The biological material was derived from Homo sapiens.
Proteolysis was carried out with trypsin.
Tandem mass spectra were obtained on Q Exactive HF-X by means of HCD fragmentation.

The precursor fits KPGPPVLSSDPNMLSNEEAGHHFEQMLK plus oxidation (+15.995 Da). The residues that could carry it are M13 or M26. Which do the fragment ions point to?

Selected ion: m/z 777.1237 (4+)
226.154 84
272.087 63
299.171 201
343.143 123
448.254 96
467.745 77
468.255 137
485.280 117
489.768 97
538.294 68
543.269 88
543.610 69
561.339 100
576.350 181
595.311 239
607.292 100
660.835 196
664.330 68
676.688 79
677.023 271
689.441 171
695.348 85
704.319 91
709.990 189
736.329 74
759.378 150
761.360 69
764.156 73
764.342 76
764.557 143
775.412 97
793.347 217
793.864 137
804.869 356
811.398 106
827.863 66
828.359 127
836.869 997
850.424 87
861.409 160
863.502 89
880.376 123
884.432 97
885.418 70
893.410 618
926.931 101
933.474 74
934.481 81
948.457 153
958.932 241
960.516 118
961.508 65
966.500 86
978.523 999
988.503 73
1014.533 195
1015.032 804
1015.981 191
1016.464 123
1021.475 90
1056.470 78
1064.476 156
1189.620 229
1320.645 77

Ion evidence (y13(2+) at 793.347, y14(2+) at 836.869 and y15(2+) at 893.410) fits M26, not M13. The modification is located at M26, i.e. KPGPPVLSSDPNMLSNEEAGHHFEQM[Oxidation]LK.

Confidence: almost certain
Annotation: 226.154 [b2] | 343.143 [int. PNM] | 448.254 [int. PGPPV] | 489.768 [b10(2+)] | 538.294 [b11(2+)] | 543.269 [y8(2+)] | 561.339 [int. PGPPVL] | 576.350 [b6] | 595.311 [b12(2+)] | 607.292 [y10(2+)] | 660.835 [b13(2+)] | 664.330 [y5] | 689.441 [b7] | 709.990 [y18(3+)] | 736.329 [y12(2+)] | 761.360 [y13-64(2+)] | 793.347 [y13(2+)] | 804.869 [y14-64(2+)] | 811.398 [y6] | 827.863 [y14-18(2+)] | 828.359 [y14-17(2+)] | 836.869 [y14(2+)] | 861.409 [y15-64(2+)] | 863.502 [b9] | 893.410 [y15(2+)] | 926.931 [y16-64(2+)] | 948.457 [y7] | 958.932 [y16(2+)] | 960.516 [b10-18] | 961.508 [b10-17] | 978.523 [b10] | 1064.476 [y18(2+)] | 1189.620 [b12] | 1320.645 [b13]